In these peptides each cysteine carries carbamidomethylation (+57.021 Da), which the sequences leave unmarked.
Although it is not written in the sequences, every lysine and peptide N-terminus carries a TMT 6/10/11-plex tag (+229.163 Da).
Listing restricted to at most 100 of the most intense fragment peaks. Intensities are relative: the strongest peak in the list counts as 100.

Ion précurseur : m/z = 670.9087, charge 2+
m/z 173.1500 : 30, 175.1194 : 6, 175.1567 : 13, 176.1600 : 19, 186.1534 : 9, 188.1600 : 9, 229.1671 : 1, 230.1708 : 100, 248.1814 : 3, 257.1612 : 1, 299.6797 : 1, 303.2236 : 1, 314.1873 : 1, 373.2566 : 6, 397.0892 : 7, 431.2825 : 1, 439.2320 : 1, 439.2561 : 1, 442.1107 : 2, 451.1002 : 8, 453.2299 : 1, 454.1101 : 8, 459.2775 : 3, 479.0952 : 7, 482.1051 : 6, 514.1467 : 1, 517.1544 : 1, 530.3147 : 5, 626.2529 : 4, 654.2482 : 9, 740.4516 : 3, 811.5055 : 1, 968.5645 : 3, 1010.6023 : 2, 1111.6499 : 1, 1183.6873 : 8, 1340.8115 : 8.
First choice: TGAAPIIDVVR
Confidence in the match: 90%
Chemical formula: C57[13C]4H106N15[15N]O17; Precursor error: +0.2 ppm; Matched intensity: 48%; Bonds covered: 6 of 10; Protein: Large ribosomal subunit protein uL15 (RPL27A, P46776); Species: Homo sapiens; Neutral mass: 1339.803 Da
Annotated peaks: 175.1194 y1 +R, 373.2566 y3 +VV, 811.5055 y7, 1010.6023 y10 +GAA, 459.2775 b3 +TGA, 530.3147 b4 +A, 740.4516 b6 +PI, 968.5645 b8 +ID, 257.1612 y2-NH3, 303.2236 a1, 431.2825 a3, 1340.8115 precursor, 230.1708 tag ion

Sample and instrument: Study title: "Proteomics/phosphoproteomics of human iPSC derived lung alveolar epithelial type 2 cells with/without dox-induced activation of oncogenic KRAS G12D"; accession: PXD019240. Origin (species): Homo sapiens. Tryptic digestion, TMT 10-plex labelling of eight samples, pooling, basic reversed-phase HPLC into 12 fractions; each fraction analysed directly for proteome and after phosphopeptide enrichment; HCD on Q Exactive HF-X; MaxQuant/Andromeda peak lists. Conditions of this sample: strain: iPSC line with NKX2-1 GFP and SFTPC tdTomato reporters; material: iPSC-derived alveolar epithelial type 2 cells; genotype: doxycycline-inducible KRAS G12D in AAVS1; extract: whole proteome; tmt mix: doxycycline vs vehicle. The protease used was trypsin. For these measurements the instrument was Q Exactive HF-X. The software merged each recognised isotope cluster into one peak at charge 1.